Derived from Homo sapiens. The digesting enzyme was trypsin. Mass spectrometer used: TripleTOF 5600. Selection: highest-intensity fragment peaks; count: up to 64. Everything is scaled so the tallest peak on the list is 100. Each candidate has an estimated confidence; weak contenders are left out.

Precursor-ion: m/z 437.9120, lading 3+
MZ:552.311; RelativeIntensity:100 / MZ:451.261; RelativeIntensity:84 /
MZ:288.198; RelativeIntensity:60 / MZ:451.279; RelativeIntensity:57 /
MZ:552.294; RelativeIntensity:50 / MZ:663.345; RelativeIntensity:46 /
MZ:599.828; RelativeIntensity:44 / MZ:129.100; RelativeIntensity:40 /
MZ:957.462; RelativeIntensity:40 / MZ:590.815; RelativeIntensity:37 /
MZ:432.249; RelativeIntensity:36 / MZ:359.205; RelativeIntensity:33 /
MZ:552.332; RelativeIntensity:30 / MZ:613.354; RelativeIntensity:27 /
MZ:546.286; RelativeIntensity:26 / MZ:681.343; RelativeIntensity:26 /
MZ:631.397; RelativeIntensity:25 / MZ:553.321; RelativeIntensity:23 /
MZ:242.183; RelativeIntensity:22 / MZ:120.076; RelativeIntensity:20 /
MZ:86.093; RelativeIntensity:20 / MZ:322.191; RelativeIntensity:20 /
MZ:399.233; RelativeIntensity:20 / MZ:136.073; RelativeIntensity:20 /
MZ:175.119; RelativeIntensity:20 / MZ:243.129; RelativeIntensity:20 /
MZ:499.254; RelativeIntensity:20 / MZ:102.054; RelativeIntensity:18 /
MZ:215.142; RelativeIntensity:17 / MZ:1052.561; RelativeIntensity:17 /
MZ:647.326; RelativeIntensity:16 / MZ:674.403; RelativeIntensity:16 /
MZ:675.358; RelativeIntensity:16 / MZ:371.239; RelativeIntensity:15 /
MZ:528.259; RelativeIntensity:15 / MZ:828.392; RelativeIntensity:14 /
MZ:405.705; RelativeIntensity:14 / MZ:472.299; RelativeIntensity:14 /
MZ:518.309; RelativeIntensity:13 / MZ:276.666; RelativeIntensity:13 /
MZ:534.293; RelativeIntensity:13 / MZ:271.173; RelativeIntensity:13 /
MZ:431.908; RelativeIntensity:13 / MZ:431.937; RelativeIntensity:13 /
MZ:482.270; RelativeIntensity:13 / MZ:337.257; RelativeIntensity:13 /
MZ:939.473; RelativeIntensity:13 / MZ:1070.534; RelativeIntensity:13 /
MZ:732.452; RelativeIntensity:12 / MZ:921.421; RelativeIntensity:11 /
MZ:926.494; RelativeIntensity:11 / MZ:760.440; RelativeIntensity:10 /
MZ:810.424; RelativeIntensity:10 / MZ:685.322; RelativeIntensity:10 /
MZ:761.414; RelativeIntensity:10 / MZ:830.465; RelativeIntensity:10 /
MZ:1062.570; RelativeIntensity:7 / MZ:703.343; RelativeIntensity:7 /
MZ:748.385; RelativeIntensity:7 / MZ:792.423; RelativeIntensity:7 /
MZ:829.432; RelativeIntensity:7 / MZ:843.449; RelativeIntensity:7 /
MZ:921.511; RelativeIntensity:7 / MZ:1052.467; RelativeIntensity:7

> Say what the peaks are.
imm L/I: 86.09
imm E: 102.05
imm Y: 136.07
y1: 175.12
b2: 242.18
internal LE: 243.13
y2-NH3: 271.17
y2: 288.20
b3-H2O: 337.26
y6-H2O 2+: 405.71
precursor-H2O 3+: 431.91
y3: 451.26
y4-H2O: 534.29
y4: 552.31
y9-H2O 2+: 590.82
y9 2+: 599.83
b5-H2O: 613.35
y5-H2O: 663.35
y5: 681.34
y6-H2O: 810.42
b7-H2O: 843.45
y7-H2O: 939.47
y7: 957.46
y8-H2O: 1052.56
y8: 1070.53

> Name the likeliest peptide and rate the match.
1. IKLEFETYLR	0.99

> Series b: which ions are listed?
b2.